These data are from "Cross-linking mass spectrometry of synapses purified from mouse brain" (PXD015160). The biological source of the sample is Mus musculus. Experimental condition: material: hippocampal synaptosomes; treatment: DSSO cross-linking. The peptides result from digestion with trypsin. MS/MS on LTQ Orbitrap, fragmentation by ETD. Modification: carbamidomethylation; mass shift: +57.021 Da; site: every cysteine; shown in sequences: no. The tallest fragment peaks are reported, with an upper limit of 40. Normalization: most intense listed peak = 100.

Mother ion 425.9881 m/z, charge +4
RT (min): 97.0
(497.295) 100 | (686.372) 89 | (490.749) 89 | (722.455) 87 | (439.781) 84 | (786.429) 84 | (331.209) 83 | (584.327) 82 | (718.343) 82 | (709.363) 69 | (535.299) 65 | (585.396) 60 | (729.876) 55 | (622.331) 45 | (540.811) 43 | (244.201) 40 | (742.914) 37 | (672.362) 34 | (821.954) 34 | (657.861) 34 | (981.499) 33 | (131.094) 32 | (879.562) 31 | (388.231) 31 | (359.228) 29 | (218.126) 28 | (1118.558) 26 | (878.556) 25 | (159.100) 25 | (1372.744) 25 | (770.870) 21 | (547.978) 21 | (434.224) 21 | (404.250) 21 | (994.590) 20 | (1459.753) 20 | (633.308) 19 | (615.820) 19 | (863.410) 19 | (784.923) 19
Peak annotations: 131.09: z1+, 218.13: z2+, 244.20: c2+, 331.21: z3+, 359.23: c3+, 388.23: z4+, 404.25: y4+, 439.78: c7++, 490.75: z9++, 497.30: c8++, 535.30: z5+, 540.81: c9++, 584.33: c10++, 585.40: c5+, 615.82: z11++, 622.33: z6+, 657.86: c11++, 672.36: z12++, 686.37: c12++, 709.36: z7+, 722.46: c6+, 729.88: z13++, 742.91: c13++, 786.43: c14++, 878.56: c7+, 981.50: z9+H+, 1118.56: z10+H+, 1459.75: z13+H+
Putative peptide: LLDIIHRDSSFGLSK
Assignment confidence: confident
Chemical formula: C76H125N21O23
Monoisotopic mass: 1699.9257 Da
Precursor mass error: -1.4 ppm
Share of listed intensity explained: 81%
Bond coverage: 13 of 14
Source protein: Phosphatidylinositol 4-phosphate 3-kinase C2 domain-containing subunit alpha (Pik3c2a, Q61194)